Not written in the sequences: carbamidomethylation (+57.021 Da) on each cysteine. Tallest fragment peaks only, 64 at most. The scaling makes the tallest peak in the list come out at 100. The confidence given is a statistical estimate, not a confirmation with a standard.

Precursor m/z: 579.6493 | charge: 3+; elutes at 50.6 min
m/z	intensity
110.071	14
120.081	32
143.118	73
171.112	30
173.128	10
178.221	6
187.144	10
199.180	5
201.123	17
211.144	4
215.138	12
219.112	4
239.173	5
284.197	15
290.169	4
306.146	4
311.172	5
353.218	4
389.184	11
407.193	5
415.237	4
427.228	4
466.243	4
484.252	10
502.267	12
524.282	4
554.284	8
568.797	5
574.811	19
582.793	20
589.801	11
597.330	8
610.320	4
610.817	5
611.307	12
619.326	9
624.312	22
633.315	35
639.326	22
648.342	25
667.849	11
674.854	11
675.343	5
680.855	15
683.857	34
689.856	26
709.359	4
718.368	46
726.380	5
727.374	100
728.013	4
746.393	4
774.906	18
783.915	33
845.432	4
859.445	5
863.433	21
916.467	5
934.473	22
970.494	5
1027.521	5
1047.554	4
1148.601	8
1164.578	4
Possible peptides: {"GLISAFTIAHELGHTLG": "99%"}
PTMs: none; Elemental formula: C79H125N21O23; Calculated monoisotopic mass: 1735.9257 Da; Error: +0.2 ppm; Specificity: one end was not made by the enzyme; Stretches of unproven order: G1-L2, L16-G17
Marked peaks: 110.071 is Imm-H, 120.081 is Imm-F, 143.118 is a2, 171.112 is b2, 173.128 is internal IS-CO, 187.144 is internal TI-CO, 201.123 is internal IS, 215.138 is internal TI, 219.112 is internal AF, 284.197 is b3, 290.169 is y3, 306.146 is internal SAF, 353.218 is b4-H2O, 407.193 is internal SAFT, 427.228 is y4, 466.243 is y5-H2O, 484.252 is y5, 524.282 is y10++, 574.811 is y11++, 597.330 is y6, 639.326 is y12-H2O++, 648.342 is y12++, 674.854 is y13-H2O++, 683.857 is y13++, 718.368 is y14-H2O++, 726.380 is y7, 727.374 is y14++, 774.906 is b15++, 783.915 is y15++, 845.432 is y8-H2O, 863.433 is y8, 916.467 is y9-H2O, 934.473 is y9, 1047.554 is y10, 1148.601 is y11

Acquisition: Recorded for this sample: run type: standard; material: synthetic tryptic peptide pool. The mass spectrometer used was Orbitrap Fusion ETD, with HCD as the fragmentation method. Sample: chemically synthesised peptides.